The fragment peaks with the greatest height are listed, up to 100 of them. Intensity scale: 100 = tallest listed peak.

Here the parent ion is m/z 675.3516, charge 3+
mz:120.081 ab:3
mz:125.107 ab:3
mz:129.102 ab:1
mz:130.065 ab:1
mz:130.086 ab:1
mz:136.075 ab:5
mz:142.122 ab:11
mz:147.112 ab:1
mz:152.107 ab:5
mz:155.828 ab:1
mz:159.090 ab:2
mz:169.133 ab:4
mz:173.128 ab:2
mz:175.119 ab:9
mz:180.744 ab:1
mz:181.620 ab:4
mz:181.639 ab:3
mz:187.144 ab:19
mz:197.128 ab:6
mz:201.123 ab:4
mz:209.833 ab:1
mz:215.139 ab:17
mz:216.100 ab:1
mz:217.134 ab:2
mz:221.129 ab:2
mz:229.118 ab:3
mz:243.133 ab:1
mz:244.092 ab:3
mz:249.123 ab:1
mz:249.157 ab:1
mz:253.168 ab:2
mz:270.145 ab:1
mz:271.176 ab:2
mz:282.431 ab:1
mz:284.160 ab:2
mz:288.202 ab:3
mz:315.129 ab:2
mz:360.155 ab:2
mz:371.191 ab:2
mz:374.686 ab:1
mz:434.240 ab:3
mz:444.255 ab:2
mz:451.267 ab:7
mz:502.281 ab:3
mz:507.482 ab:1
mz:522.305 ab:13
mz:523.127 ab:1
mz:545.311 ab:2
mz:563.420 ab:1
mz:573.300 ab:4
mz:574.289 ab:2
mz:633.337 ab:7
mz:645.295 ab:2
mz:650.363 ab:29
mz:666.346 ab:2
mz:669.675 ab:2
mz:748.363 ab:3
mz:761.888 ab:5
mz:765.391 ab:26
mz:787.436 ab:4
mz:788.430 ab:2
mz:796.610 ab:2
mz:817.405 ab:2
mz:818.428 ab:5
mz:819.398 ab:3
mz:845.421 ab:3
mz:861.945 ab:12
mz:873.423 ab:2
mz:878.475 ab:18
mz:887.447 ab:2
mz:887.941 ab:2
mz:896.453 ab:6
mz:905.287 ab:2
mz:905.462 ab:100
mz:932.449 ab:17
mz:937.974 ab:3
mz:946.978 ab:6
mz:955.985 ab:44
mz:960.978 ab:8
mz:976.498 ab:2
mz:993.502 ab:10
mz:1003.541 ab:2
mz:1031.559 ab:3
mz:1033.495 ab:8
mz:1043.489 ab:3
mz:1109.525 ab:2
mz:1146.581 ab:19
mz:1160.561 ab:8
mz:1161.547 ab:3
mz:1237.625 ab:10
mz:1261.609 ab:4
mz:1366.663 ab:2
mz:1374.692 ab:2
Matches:
1. LTSSLREPFDIDQAYLR	firm, 99%
Mods: none
Formula: C90H142N24O29
Precursor error: -2.2 ppm
Backbone bonds with an ion: 15 of 16
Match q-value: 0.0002
Observed mass: 2023.033 Da
Peak identities:
y1 175.119
y2 288.202
y3 451.267
y4 522.305
y5 650.363
y6 765.391
y7 878.475
y8 993.502
y10 1237.625
y11 1366.663
y12 2+ 761.888
y13 2+ 818.428
y14 2+ 861.945
y15 2+ 905.462
y16 2+ 955.985
b2 215.139
b7 787.436
b9 1031.559
b10 1146.581
b12 1374.692
y2-NH3 271.176
y3-NH3 434.240
y5-NH3 633.337
y6-NH3 748.363
y6-NH3 2+ 374.686
y15-H2O 2+ 896.453
y16-H2O 2+ 946.978
b2-H2O 197.128
b3-H2O 284.160
b4-H2O 371.191
a2 187.144
precursor-NH3 3+ 669.675
internal SL-CO 173.128
internal SL 201.123
internal DQ-CO 216.100
internal DI 229.118
internal DQ 244.092
internal DQA 315.129
internal PFD 360.155
internal SSLR 444.255
Imm-F 120.081
Imm-Y 136.075

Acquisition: Taxon: Arabidopsis thaliana. Sample conditions: genotype: DCS3 overexpression (HA tag); treatment: immunoprecipitation bait DCS3 (HA tag). Proteolytic enzyme: trypsin. Mass spectrometer: Orbitrap Fusion. Fragmentation method: HCD.